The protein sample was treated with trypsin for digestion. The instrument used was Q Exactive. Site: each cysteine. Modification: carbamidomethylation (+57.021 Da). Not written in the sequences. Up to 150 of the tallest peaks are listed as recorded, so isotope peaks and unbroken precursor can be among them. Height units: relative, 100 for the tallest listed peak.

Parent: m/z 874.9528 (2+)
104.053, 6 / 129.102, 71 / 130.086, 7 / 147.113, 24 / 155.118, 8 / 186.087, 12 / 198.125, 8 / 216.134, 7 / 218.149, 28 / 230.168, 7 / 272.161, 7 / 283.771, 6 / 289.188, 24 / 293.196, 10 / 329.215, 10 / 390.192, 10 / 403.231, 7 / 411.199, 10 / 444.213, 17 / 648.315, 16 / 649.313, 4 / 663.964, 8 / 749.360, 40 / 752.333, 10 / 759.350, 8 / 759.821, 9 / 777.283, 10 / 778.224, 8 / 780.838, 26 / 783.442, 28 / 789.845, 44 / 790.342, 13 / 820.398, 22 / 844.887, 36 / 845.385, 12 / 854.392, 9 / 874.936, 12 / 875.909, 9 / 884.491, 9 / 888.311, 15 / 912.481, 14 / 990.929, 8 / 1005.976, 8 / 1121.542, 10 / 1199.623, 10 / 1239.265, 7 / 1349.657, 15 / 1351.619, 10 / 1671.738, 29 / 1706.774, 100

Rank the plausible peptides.
KSIAGGNSTLATGGMNAAK
Probability correct: 0.99

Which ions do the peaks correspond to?
imm(M): 104.053
y1-18: 129.102
y1-17: 130.086
y1: 147.113
internal AGG: 186.087
b2-18: 198.125
b2: 216.134
y2: 218.149
y3-17: 272.161
y3: 289.188
b3: 329.215
y4: 403.231
y7: 648.315
y7 13C: 649.313
y8: 749.360
y9: 820.398
b10-17: 912.481
y12: 1121.542
y15: 1349.657

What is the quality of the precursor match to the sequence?
The theoretical m/z is 874.9516, which gives an error of +1.4 ppm.

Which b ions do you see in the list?
b2 and b3.

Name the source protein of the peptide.
Urocanate reductase (FUT82_06015, A0AAE6ISU1, Treponema phagedenis), residues 163 to 181; it is shared, with other genes numbering 1.